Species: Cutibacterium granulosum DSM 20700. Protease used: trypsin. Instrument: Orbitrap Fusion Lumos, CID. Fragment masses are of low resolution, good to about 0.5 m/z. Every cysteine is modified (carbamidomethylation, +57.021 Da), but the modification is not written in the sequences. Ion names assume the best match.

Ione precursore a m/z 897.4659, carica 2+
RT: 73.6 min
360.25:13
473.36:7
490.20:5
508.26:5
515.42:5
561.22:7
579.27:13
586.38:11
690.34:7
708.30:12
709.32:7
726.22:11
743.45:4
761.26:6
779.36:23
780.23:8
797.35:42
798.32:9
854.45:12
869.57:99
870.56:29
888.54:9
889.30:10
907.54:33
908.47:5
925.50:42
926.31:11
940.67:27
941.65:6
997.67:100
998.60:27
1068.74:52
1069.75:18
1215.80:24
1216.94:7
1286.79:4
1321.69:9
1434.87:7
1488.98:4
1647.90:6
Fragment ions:
360.25	y4
473.36	y5
586.38	y6
869.57	y8
940.67	y9
997.67	y10
1068.74	y11
1215.80	y12
1286.79	y13
1488.98	y15
508.26	b5
579.27	b6
726.22	b7
797.35	b8
854.45	b9
925.50	b10
1321.69	b13
1434.87	b14
1647.90	b17
490.20	b5-H2O
561.22	b6-H2O
708.30	b7-H2O
779.36	b8-H2O
907.54	b10-H2O
888.54	parent-H2O++
889.30	parent-NH3++
780.23	b8-H2O M+1
798.32	b8 M+1
870.56	y8 M+1
926.31	b10 M+1
941.65	y9 M+1
998.60	y10 M+1
1069.75	y11 M+1
1216.94	y12 M+1
Suggested sequence: GFTSDAFAGAPWLLGGVK (0.99)
Monoisotopic mass: 1792.9148 Da
Explained intensity: 95%
Bonds covered: 11 of 17
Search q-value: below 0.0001
Observed mass: 1792.917 Da
Residues whose order the peaks leave open: G1-T3, S4-D5, P11-W12, G15-V17